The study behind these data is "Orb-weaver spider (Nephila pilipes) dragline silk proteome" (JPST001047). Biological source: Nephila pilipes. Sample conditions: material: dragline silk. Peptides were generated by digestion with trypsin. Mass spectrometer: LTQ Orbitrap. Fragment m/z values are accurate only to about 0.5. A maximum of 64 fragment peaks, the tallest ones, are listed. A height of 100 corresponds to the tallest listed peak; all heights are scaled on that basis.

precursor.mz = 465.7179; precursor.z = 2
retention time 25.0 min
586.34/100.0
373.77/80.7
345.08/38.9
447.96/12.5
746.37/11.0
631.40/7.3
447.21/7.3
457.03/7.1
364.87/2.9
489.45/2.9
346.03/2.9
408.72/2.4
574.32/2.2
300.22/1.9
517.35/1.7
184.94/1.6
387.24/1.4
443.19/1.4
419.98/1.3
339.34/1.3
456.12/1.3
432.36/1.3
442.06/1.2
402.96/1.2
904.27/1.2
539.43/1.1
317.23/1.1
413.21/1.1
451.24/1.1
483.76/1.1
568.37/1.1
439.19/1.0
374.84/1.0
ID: IAC[Carbamidomethyl]PPGC[Carbamidomethyl]R
Reliability: 99%
Modified residues: carbamidomethylation on C3 and carbamidomethylation on C7
Backbone bonds with an ion: 3 of 7
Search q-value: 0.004
Observed mass: 929.421 Da
Peptide ends: one end was not made by the enzyme
Stretches of unproven order: I1-A2, P5-R8
Ions assigned: b3 = 345.08, y6++ = 373.77, y4 = 489.45, y5 = 586.34, y6 = 746.37